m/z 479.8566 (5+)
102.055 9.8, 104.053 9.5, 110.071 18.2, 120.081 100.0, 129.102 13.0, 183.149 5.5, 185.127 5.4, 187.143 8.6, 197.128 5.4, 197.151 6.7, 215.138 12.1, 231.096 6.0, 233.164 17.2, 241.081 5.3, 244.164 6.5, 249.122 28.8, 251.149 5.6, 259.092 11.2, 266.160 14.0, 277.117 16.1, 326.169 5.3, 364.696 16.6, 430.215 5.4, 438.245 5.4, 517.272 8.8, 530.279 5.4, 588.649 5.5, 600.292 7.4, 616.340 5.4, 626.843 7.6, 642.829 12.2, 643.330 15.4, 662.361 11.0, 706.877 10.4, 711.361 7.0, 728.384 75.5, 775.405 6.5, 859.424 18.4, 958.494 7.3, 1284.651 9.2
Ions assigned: 244.164 y2 +PK, 728.384 y6, 364.696 y6++, 859.424 y7 +M, 430.215 y7++, 958.494 y8 +V, 1284.651 y11 +PTQ, 642.829 y11++, 706.877 y12++ +K, 775.405 y13++ +H, 517.272 y13+++, 588.649 y15+++ +TL, 129.102 y1-H2O, 711.361 y6-NH3, 233.164 a2, 187.143 LT-CO internal, 197.128 LT-H2O internal, 215.138 LT internal, 231.096 EE-CO internal, 241.081 EE-H2O internal, 249.122 FE-CO internal, 251.149 LH internal, 259.092 EE internal, 266.160 HK internal, 277.117 FE internal, 102.055 immonium E, 104.053 immonium M, 110.071 immonium H, 120.081 immonium F, 643.330 y11++ isotope
Peptide matches:
1) IFEELTLHKPTQVMPC(cam)RAPK (0.90)
Molecular formula: C107H175N29O29S2
Monoisotopic mass: 2394.2552 Da
Error: -3.6 ppm
Explained intensity: 88%
Backbone bonds with an ion: 8 of 19
Protein: Kelch-like ECH-associated protein 1 (KEAP1, Q14145)
Residues: 304-323

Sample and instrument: The sample under study is from Homo sapiens. Sample conditions: strain: HEK293; material: cells; extract: total proteome; method: SILAC labelling; fraction: 09. The protease here was trypsin. The fragments were produced by HCD.